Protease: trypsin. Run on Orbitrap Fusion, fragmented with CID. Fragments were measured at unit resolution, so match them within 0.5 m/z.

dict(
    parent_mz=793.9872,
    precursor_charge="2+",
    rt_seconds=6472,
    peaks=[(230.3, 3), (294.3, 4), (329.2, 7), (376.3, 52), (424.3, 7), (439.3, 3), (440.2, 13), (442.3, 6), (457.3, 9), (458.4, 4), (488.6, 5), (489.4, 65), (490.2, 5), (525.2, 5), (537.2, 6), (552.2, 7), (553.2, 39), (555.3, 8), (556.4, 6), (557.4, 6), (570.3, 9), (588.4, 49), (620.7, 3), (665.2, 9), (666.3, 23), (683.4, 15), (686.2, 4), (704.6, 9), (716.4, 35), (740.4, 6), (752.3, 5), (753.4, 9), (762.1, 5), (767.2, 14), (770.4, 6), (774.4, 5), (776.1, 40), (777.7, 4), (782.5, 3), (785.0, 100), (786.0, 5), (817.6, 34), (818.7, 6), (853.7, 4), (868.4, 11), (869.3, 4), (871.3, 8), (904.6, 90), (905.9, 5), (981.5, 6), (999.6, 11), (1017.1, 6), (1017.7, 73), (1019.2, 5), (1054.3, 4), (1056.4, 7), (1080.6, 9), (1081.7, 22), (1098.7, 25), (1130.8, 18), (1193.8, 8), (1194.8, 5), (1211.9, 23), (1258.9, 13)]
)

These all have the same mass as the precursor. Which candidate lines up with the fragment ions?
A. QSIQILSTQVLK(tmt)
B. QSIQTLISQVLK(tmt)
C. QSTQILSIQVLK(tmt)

QSIQILSTQVLK(tmt), candidate A.

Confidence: confident
Fragment matches:
329.2: b3
376.3: y1
439.3: b4-H2O
440.2: b4-NH3
457.3: b4
458.4: b4 isotope
489.4: y2
490.2: y2 isotope
570.3: b5
588.4: y3
666.3: b6-NH3
683.4: b6
716.4: y4
753.4: b7-NH3
770.4: b7
785.0: precursor-H2O++
817.6: y5
818.7: y5 isotope
853.7: b8-H2O
904.6: y6
981.5: b9-H2O
999.6: b9
1017.7: y7
1080.6: b10-H2O
1081.7: b10-NH3
1098.7: b10
1130.8: y8
1193.8: b11-H2O
1211.9: b11
1258.9: y9